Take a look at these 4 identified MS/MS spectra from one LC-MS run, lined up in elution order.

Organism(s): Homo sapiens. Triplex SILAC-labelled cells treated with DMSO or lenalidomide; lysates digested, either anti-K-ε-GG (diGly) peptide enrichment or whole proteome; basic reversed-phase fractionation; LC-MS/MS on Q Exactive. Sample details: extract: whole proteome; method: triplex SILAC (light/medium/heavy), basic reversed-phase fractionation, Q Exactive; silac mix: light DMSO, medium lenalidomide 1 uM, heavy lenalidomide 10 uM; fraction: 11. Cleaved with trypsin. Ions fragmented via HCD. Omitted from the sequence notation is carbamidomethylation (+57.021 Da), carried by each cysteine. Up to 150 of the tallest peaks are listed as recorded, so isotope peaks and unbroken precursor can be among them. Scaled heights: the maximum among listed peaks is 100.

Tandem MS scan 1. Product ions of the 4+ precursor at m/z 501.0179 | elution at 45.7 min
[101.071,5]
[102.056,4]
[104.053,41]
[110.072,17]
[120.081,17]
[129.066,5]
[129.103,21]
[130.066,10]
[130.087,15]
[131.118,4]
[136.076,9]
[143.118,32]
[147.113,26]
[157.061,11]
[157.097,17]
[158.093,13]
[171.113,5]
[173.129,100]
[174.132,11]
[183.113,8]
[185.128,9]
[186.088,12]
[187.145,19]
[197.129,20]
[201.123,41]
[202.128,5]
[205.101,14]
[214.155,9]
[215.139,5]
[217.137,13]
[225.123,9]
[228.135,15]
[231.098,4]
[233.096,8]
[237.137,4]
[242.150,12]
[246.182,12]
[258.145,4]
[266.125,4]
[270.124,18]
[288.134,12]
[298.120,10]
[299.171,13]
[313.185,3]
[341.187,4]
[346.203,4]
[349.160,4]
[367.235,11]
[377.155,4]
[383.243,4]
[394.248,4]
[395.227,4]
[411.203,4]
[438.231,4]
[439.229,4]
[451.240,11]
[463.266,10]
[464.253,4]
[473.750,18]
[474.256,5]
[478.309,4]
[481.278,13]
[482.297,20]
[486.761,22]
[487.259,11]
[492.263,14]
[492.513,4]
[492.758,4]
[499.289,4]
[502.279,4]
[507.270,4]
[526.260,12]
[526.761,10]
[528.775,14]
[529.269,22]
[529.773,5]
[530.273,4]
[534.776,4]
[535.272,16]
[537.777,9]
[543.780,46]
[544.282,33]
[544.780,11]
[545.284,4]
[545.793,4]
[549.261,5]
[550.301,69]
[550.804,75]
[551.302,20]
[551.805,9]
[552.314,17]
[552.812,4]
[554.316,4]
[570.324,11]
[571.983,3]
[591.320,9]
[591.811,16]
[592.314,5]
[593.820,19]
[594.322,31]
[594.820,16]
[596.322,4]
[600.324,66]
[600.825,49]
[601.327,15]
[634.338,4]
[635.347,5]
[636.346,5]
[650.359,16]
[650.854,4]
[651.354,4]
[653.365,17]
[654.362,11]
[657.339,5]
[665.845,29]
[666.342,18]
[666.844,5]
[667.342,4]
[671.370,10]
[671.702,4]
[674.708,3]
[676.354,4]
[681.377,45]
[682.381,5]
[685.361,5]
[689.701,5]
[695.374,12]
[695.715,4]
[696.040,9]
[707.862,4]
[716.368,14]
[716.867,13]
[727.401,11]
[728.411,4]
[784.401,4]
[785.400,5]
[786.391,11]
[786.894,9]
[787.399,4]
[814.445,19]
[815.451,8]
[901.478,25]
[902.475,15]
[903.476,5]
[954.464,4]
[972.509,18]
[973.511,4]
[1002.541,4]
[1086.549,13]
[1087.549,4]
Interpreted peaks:
147.113: y1 +K
246.182: y2 +V
383.243: y3 +H
727.401: y6 +SKE
814.445: y7 +S
901.478: y8 +S
451.240: y8^2
972.509: y9 +A
486.761: y9^2
1086.549: y10 +N
543.780: y10^2
600.324: y11^2 +L
665.845: y12^2 +M
716.368: y13^2 +T
242.150: b2 +QL
299.171: b3 +G
499.289: b5 +IS
570.324: b6 +A
671.370: b7 +T
129.103: y1-18
130.087: y1-17
534.776: y10-18^2
535.272: y10-17^2
591.320: y11-18^2
591.811: y11-17^2
657.339: y12-17^2
707.862: y13-17^2
786.391: y15-18^2
225.123: b2-17
394.248: b4-18
395.227: b4-17
481.278: b5-18
552.314: b6-18
653.365: b7-18
784.401: b8-18
101.071: a1
214.155: a2
258.145: int(GIS)
102.056: imm. E
104.053: imm. M
110.072: imm. H
487.259: y9^2 iso1
544.282: y10^2 iso1
544.780: y10^2 iso2
545.284: y10^2 iso3
592.314: y11-17^2 iso1
600.825: y11^2 iso1
601.327: y11^2 iso2
666.342: y12^2 iso1
666.844: y12^2 iso2
667.342: y12^2 iso3
716.867: y13^2 iso1
728.411: y6 iso1
786.894: y15-18^2 iso1
787.399: y15-18^2 iso2
815.451: y7 iso1
902.475: y8 iso1
903.476: y8 iso2
973.511: y9 iso1
1087.549: y10 iso1
Ranked matches:
1) QLGISATMLNASSSKEHVK [99%]
Monoisotopic mass: 2000.0361 Da
Explained intensity: 44%
Protein match: ATP-dependent DNA helicase Q1 (RECQL, P46063)
Protein's organism: Homo sapiens
Residues whose order the peaks leave open: Q1-L2, I4-S5, S14-E16

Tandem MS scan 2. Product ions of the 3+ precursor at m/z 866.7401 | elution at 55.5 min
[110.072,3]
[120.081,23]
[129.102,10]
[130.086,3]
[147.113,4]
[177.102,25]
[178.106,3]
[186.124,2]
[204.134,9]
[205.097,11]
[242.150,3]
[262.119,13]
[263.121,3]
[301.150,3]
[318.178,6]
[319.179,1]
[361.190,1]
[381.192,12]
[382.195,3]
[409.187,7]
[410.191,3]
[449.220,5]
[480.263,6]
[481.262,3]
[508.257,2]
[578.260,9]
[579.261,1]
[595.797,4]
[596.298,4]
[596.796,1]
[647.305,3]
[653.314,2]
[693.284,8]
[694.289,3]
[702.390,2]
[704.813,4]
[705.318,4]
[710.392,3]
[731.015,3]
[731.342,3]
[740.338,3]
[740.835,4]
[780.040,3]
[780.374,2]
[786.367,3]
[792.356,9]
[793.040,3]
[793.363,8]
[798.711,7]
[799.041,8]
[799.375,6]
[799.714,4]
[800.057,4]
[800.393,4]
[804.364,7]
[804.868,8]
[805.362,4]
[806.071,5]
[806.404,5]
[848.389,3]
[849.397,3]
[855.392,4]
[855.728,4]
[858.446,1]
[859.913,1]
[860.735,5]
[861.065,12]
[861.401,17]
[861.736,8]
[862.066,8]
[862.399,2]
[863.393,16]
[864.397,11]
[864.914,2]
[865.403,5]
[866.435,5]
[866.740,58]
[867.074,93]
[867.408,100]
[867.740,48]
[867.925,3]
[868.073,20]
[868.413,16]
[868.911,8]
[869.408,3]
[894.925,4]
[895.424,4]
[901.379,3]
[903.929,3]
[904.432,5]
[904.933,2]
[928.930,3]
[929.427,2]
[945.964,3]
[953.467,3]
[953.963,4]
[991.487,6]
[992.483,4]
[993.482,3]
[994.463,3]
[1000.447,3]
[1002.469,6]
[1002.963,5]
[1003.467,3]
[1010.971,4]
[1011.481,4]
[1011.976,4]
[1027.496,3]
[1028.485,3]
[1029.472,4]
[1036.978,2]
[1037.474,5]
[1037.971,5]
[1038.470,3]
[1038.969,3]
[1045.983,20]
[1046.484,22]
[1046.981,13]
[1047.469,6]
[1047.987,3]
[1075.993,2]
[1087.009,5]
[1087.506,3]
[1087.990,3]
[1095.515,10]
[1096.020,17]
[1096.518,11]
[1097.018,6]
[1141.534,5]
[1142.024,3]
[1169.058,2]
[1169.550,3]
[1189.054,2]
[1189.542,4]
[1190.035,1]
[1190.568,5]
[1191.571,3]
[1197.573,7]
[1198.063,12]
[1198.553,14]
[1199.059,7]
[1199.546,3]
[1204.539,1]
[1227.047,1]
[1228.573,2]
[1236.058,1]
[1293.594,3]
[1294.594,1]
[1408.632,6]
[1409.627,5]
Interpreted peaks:
147.113: y1 +K
204.134: y2 +G
318.178: y3 +N
449.220: y4 +M
578.260: y5 +E
693.284: y6 +D
792.356: y7 +V
863.393: y8 +A
991.487: y9 +K
1190.568: y11 +AQ
595.797: y11^2
653.314: y12^2 +D
786.367: y14^2 +HE
928.930: y16^2 +ER
1002.469: y17^2 +F
1045.983: y18^2 +S
1095.515: y19^2 +V
1169.058: y20^2 +F
1197.573: y21^2 +G
798.711: y21^3
205.097: b2 +GF
262.119: b3 +G
409.187: b4 +F
508.257: b5 +V
1027.496: b9
1293.594: b11 +HE
647.305: b11^2
1408.632: b12 +D
704.813: b12^2
740.338: b13^2 +A
804.364: b14^2 +Q
903.929: b16^2 +KA
953.467: b17^2 +V
1010.971: b18^2 +D
129.102: y1-18
130.086: y1-17
186.124: y2-18
301.150: y3-17
1036.978: y18-18^2
1037.474: y18-17^2
1087.009: y19-17^2
894.925: b16-18^2
1189.542: b21-17^2
177.102: a2
381.192: a4
480.263: a5
860.735: parent-18^3
861.065: parent-17^3
866.740: parent^3
110.072: imm. H
120.081: imm. F
178.106: a2 iso1
263.121: b3 iso1
319.179: y3 iso1
382.195: a4 iso1
410.191: b4 iso1
481.262: a5 iso1
579.261: y5 iso1
596.298: y11^2 iso1
596.796: y11^2 iso2
694.289: y6 iso1
705.318: b12^2 iso1
740.835: b13^2 iso1
793.363: y7 iso1
799.041: y21^3 iso1
799.375: y21^3 iso2
799.714: y21^3 iso3
804.868: b14^2 iso1
805.362: b14^2 iso2
861.401: parent-17^3 iso1
861.736: parent-17^3 iso2
862.066: parent-17^3 iso3
864.397: y8 iso1
865.403: y8 iso2
867.074: parent^3 iso1
867.408: parent^3 iso2
867.740: parent^3 iso3
895.424: b16-18^2 iso1
904.432: b16^2 iso1
904.933: b16^2 iso2
929.427: y16^2 iso1
953.963: b17^2 iso1
992.483: y9 iso1
993.482: y9 iso2
1002.963: y17^2 iso1
1003.467: y17^2 iso2
1011.481: b18^2 iso1
1011.976: b18^2 iso2
1037.971: y18-17^2 iso1
1038.470: y18-17^2 iso2
1038.969: y18-17^2 iso3
1046.484: y18^2 iso1
1046.981: y18^2 iso2
1087.506: y19-17^2 iso1
1096.020: y19^2 iso1
1096.518: y19^2 iso2
1097.018: y19^2 iso3
1169.550: y20^2 iso1
1190.035: b21-17^2 iso1
1191.571: y11 iso1
1294.594: b11 iso1
1409.627: b12 iso1
Ranked matches:
1) GFGFVSFERHEDAQKAVDEMNGK [99%]
Monoisotopic mass: 2597.1969 Da
Explained intensity: 82%
Residues whose order the peaks leave open: G1-F2, E8-R9, H10-E11

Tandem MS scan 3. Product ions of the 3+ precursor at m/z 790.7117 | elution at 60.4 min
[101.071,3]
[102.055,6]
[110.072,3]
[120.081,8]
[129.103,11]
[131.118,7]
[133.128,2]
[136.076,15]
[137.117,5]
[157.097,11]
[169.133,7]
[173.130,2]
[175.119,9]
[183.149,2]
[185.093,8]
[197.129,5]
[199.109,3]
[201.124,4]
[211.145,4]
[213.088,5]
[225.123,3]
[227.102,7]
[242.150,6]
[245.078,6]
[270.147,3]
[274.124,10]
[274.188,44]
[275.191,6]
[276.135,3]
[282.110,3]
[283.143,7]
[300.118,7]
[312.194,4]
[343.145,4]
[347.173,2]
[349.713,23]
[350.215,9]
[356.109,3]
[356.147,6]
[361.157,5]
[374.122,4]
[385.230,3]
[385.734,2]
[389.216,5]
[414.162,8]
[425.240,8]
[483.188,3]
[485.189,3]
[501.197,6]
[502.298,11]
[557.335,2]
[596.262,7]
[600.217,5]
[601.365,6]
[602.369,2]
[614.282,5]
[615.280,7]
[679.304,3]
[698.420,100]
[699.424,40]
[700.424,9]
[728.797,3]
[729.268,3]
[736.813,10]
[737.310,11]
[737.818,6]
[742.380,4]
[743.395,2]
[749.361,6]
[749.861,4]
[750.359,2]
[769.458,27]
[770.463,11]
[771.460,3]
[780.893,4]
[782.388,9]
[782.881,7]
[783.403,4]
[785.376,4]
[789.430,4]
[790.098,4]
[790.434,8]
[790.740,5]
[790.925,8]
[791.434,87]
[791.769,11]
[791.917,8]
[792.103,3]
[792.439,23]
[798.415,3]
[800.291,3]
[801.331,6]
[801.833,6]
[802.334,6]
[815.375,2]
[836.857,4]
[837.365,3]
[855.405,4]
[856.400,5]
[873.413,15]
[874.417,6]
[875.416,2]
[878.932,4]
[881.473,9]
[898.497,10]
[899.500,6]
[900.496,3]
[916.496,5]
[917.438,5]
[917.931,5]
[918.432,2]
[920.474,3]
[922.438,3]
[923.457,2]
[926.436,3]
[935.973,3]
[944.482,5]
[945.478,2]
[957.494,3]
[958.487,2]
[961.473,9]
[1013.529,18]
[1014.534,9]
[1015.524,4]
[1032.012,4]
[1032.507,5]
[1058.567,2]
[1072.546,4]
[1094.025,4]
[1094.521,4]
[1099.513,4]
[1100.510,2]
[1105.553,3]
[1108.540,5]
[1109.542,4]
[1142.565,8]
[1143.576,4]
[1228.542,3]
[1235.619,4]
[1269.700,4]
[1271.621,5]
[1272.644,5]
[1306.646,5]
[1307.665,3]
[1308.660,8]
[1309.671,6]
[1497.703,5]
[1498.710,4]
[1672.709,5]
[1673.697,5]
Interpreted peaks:
175.119: y1 +R
274.188: y2 +V
389.216: y3 +D
502.298: y4 +L
601.365: y5 +V
698.420: y6 +P
349.713: y6^2
769.458: y7 +A
385.230: y7^2
898.497: y8 +E
1013.529: y9 +D
1142.565: y10 +E
1271.621: y11 +E
1497.703: y13 +PE
749.361: y13^2
878.932: y15^2 +KM
185.093: b2 +SP
300.118: b3 +D
414.162: b4 +N
501.197: b5 +S
614.282: b6 +I
742.380: b7 +K
873.413: b8 +M
1099.513: b10 +PE
1228.542: b11 +E
679.304: b12^2 +E
736.813: b13^2 +D
801.331: b14^2 +E
1672.709: b15 +A
836.857: b15^2
881.473: y8-17
282.110: b3-18
483.188: b5-18
596.262: b6-18
855.405: b8-18
856.400: b8-17
157.097: a2
169.133: int(PV-28)
173.130: int(SI-28)
197.129: int(PV)
199.109: int(PE-28)
201.124: int(SI)
213.088: int(PD)
227.102: int(PE)
245.078: int(ED)
356.109: int(EED-18)
356.147: int(PEE)
374.122: int(EED)
425.240: int(PVLD)
485.189: int(PEEE)
600.217: int(PEEED)
102.055: imm. E
275.191: y2 iso1
350.215: y6^2 iso1
385.734: y7^2 iso1
602.369: y5 iso1
699.424: y6 iso1
700.424: y6 iso2
737.310: b13^2 iso1
737.818: b13^2 iso2
749.861: y13^2 iso1
750.359: y13^2 iso2
770.463: y7 iso1
771.460: y7 iso2
801.833: b14^2 iso1
802.334: b14^2 iso2
837.365: b15^2 iso1
874.417: b8 iso1
875.416: b8 iso2
899.500: y8 iso1
900.496: y8 iso2
1014.534: y9 iso1
1100.510: b10 iso1
1143.576: y10 iso1
1498.710: y13 iso1
Ranked matches:
1) SPDNSIKMPEEEDEAPVLDVR [99%]
Monoisotopic mass: 2369.1057 Da
Explained intensity: 59%
Protein match: REST corepressor 1 (RCOR1, Q9UKL0)
Protein's organism: Homo sapiens
Residues whose order the peaks leave open: S1-P2, P9-E10

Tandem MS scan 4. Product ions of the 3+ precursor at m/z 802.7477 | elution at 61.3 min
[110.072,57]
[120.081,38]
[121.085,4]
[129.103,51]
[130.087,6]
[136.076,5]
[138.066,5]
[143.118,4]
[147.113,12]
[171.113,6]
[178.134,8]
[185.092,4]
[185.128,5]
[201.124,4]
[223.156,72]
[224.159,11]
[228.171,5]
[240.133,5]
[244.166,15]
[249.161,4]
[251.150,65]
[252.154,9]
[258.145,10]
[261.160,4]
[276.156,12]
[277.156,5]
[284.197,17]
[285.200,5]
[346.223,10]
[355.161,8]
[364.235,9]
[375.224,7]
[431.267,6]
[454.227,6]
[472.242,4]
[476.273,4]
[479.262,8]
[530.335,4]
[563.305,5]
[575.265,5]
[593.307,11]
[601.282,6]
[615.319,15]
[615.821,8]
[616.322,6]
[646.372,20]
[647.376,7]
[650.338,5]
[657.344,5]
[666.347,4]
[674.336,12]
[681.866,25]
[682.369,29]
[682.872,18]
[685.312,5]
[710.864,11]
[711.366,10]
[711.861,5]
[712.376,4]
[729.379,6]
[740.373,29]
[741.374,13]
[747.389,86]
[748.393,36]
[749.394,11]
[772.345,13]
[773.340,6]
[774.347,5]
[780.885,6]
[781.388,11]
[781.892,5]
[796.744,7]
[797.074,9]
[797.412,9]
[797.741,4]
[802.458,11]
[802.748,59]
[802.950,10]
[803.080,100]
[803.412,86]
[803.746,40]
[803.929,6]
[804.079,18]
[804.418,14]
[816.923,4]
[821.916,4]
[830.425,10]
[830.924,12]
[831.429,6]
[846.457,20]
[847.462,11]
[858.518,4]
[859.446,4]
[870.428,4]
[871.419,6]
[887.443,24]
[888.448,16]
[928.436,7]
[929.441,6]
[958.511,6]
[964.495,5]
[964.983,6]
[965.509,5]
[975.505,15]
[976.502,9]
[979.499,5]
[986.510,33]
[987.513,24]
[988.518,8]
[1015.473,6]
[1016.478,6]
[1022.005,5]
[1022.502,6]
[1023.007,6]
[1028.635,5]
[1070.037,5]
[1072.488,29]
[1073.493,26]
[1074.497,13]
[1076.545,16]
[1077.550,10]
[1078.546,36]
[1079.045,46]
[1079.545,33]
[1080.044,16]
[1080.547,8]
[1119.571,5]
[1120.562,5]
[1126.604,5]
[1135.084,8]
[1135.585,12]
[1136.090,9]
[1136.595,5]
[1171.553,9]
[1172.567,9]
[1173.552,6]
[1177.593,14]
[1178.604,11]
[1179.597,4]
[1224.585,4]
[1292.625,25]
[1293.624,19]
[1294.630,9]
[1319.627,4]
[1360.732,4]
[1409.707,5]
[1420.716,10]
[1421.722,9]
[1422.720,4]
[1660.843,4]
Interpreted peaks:
147.113: y1 +K
276.156: y2 +E
375.224: y3 +V
476.273: y4 +T
563.305: y5 +S
650.338: y6 +S
747.389: y7 +P
846.457: y8 +V
975.505: y9 +E
1076.545: y10 +T
1177.593: y11 +T
1292.625: y12 +D
1420.716: y13 +K
710.864: y13^2
964.495: y17^2
1022.005: y18^2 +D
1078.546: y19^2 +I
1135.084: y20^2 +I
251.150: b2 +HI
364.235: b3 +I
479.262: b4 +D
240.133: b4^2
593.307: b5 +N
740.373: b6 +F
887.443: b7 +F
986.510: b8 +V
615.319: b10^2 +KD
780.885: b13^2 +TTE
830.425: b14^2 +V
129.103: y1-18
130.087: y1-17
258.145: y2-18
729.379: y7-18
1070.037: y19-17^2
346.223: b3-18
821.916: b14-17^2
223.156: a2
712.376: a6
859.446: a7
958.511: a8
796.744: parent-18^3
802.748: parent^3
185.092: int(PS)
201.124: int(TV)
228.171: int(VK)
472.242: int(PSSTV)
601.282: int(PSSTVE)
110.072: imm. H
120.081: imm. F
121.085: imm. F iso1
224.159: a2 iso1
252.154: b2 iso1
615.821: b10^2 iso1
616.322: b10^2 iso2
711.366: y13^2 iso1
741.374: b6 iso1
748.393: y7 iso1
749.394: y7 iso2
781.388: b13^2 iso1
781.892: b13^2 iso2
797.074: parent-18^3 iso1
797.412: parent-18^3 iso2
797.741: parent-18^3 iso3
803.080: parent^3 iso1
803.412: parent^3 iso2
803.746: parent^3 iso3
830.924: b14^2 iso1
831.429: b14^2 iso2
847.462: y8 iso1
888.448: b7 iso1
976.502: y9 iso1
987.513: b8 iso1
988.518: b8 iso2
1022.502: y18^2 iso1
1023.007: y18^2 iso2
1077.550: y10 iso1
1079.045: y19^2 iso1
1079.545: y19^2 iso2
1080.044: y19^2 iso3
1135.585: y20^2 iso1
1136.090: y20^2 iso2
1136.595: y20^2 iso3
1178.604: y11 iso1
1179.597: y11 iso2
1293.624: y12 iso1
1294.630: y12 iso2
1421.722: y13 iso1
1422.720: y13 iso2
Ranked matches:
1) HIIDNFFVKDTTEVPSSTVEK [99%]
Monoisotopic mass: 2405.2115 Da
Explained intensity: 74%
Protein match: Transcription intermediary factor 1-alpha (TRIM24, O15164)
Protein's organism: Homo sapiens
Residues whose order the peaks leave open: none